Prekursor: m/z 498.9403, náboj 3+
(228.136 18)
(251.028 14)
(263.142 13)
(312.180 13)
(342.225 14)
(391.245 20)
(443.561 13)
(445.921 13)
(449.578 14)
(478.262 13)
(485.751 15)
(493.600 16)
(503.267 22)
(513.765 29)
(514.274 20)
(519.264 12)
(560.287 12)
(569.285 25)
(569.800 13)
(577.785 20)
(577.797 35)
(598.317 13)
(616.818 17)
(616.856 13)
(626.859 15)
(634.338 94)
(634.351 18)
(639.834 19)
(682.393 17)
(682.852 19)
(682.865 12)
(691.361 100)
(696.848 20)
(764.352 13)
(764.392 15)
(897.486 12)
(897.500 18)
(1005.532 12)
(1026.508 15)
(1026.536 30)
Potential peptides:
* LNLQEYQSKKLM: 99%
Mods: none; Theoretical neutral mass: 1493.7912 Da; Error: +5.3 ppm; Matched intensity: 46%; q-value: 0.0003; Species: Mus musculus; Precursor neutral mass: 1493.799 Da
Assigned peaks:
(228.136 18) b2
(251.028 14) none
(263.142 13) y2
(312.180 13) none
(342.225 14) none
(391.245 20) none
(443.561 13) none
(445.921 13) none
(449.578 14) none
(478.262 13) none
(485.751 15) none
(493.600 16) none
(503.267 22) none
(513.765 29) y8^2
(514.274 20) none
(519.264 12) none
(560.287 12) none
(569.285 25) y9-NH3^2
(569.800 13) none
(577.785 20) none
(577.797 35) y9^2
(598.317 13) b5
(616.818 17) none
(616.856 13) none
(626.859 15) none
(634.338 94) y10^2
(634.351 18) none
(639.834 19) none
(682.393 17) none
(682.852 19) y11-NH3^2
(682.865 12) none
(691.361 100) y11^2
(696.848 20) none
(764.352 13) none
(764.392 15) none
(897.486 12) y7
(897.500 18) none
(1005.532 12) none
(1026.508 15) none
(1026.536 30) y8

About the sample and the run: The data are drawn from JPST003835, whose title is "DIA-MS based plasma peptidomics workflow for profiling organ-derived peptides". Species of origin: Mus musculus. Sample details: material: liver; extract: endogenous peptide extract. No enzymatic digestion preceded the measurement of these peptides. MS used: timsTOF HT.